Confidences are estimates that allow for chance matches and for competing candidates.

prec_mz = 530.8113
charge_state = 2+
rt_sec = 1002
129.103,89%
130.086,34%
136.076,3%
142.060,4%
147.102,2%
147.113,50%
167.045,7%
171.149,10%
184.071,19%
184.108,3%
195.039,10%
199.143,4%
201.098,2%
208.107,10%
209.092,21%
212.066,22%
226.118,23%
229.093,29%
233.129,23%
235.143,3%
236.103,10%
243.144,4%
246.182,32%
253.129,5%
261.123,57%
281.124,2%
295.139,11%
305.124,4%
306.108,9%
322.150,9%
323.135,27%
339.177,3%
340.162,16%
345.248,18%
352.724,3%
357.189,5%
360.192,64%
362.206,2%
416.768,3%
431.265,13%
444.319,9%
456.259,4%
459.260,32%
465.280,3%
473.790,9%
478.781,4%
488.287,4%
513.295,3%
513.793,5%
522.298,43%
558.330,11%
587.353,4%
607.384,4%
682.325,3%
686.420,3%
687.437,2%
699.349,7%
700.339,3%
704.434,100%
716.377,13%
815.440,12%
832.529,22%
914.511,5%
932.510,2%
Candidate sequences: {"NNKPYVVVK": "confident"}
Calculated mass: 1059.6077 Da
Bond coverage: 8 of 8
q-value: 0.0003
Protein match: Luminal-binding protein 2 (bip2, Q8T869)
Position in protein: 126-134
Neutral mass: 1059.608 Da
Order taken from the database: none
Annotated peaks:
ion	m/z
y1	147.11
y2	246.18
y3	345.25
y4	444.32
y5	607.38
y6	704.43
y6^2+	352.72
y7	832.53
y7^2+	416.77
y8^2+	473.79
b2	229.09
b3	357.19
b6	716.38
b7	815.44
b8	914.51
y1-H2O	129.10
y1-NH3	130.09
y8-NH3^2+	465.28
b2-NH3	212.07
b3-H2O	339.18
b3-NH3	340.16
b6-NH3	699.35
a2	201.10
precursor-NH3^2+	522.30
internal VV-CO	171.15
internal VV	199.14
internal PY-CO	233.13
internal NK	243.14
internal PY	261.12
internal PYV	360.19
internal YVV	362.21
internal PYVV	459.26
internal KPYV	488.29
internal PYVVV	558.33
imm(Y)	136.08

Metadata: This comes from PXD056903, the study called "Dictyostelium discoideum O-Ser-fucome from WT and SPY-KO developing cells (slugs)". Organism of origin: Dictyostelium discoideum. Sample conditions: strain: AX3; genotype: wild type; treatment: immunoprecipitation with anti-O-Ser-fucose antibody; extract: anti-FOS immunoprecipitate. The protease used was trypsin. Setup: Q Exactive Plus, HCD.